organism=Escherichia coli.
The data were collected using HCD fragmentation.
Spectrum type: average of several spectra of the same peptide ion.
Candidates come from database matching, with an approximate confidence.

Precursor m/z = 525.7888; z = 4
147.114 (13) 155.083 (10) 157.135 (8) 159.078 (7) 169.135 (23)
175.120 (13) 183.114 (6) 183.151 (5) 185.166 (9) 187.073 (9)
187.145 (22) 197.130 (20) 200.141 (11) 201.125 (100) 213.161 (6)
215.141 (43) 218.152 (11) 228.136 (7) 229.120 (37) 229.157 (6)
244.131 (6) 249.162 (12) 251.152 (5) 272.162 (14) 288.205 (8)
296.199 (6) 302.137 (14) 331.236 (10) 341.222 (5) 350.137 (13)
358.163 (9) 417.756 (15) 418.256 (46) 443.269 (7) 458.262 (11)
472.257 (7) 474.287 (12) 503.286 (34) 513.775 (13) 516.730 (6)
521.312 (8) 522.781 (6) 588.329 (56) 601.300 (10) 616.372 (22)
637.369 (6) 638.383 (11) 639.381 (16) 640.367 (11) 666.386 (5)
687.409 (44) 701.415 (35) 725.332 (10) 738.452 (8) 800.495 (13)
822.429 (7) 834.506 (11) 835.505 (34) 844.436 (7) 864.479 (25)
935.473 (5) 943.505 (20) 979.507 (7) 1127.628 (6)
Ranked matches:
  DIEPDKFKNNVLALGDLAK (confidence 99%)
Calculated monoisotopic mass: 2099.1263 Da; Share of listed intensity explained: 31%; Backbone bonds with an ion: 10 of 18; From protein: Probable hydrolase YcaC (ycaC, P21367); Protein positions: 30-48; Taxon: Escherichia coli; Order not fixed by the main ion series: D1-I2, P4-N10, G15-D16
Peak identities: y1 147.114, y2-H2O 200.141, a2 201.125, y2 218.152, b2 229.120, y3 331.236, b3 358.163, y5 503.286, b10++ 601.300, y6 616.372, y7 687.409, y8 800.495